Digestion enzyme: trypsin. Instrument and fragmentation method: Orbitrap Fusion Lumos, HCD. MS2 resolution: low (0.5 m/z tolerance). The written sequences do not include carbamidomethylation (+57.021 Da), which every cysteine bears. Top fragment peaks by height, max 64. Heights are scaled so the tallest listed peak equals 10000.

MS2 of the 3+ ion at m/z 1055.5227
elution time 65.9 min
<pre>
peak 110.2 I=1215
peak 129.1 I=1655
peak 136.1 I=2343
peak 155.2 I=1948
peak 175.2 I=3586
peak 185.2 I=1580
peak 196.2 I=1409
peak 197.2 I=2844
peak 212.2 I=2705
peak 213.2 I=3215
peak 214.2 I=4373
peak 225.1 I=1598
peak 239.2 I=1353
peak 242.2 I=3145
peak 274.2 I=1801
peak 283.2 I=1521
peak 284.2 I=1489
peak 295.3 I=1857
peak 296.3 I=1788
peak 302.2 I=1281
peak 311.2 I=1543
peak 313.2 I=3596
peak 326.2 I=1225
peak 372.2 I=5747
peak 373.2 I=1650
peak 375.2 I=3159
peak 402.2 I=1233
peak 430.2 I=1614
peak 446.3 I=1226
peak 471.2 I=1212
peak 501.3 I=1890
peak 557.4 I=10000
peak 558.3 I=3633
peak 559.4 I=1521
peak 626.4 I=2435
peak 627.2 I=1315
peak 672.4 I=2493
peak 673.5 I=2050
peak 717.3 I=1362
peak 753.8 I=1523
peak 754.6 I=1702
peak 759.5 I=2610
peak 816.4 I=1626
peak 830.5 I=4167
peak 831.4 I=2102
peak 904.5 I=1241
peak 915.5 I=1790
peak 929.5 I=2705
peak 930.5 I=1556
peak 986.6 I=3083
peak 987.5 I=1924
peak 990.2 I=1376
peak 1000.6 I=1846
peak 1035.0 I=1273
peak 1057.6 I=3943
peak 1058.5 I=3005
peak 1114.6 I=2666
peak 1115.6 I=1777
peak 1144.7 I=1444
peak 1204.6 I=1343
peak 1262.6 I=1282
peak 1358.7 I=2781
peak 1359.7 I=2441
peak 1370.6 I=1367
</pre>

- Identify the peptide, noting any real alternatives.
  1. (pyro)-QIM(ox)VYTHDSIGLGEDGPTHQAVEQLASLR (prob. 90%)

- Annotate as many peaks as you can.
  immonium H (110.2) | immonium Y (136.1) | y1 (175.2) | a2 (197.2) | b2 (225.1) | b3 (372.2) | b3 isotope (373.2) | y3 (375.2) | y4 (446.3) | b4 (471.2) | y5 (559.4) | y11 2+ (626.4) | b6-H2O (717.3) | y7 (816.4) | y17 2+ (904.5) | y8 (915.5) | y9 (986.6) | y9 isotope (987.5) | y10 (1114.6) | y10 isotope (1115.6)

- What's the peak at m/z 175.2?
  The signal at m/z 175.2 is annotated y1: the last residue (R), charge 1+.

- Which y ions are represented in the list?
  y1, y3, y4, y5, y7, y8, y9, y10, y11 and y17.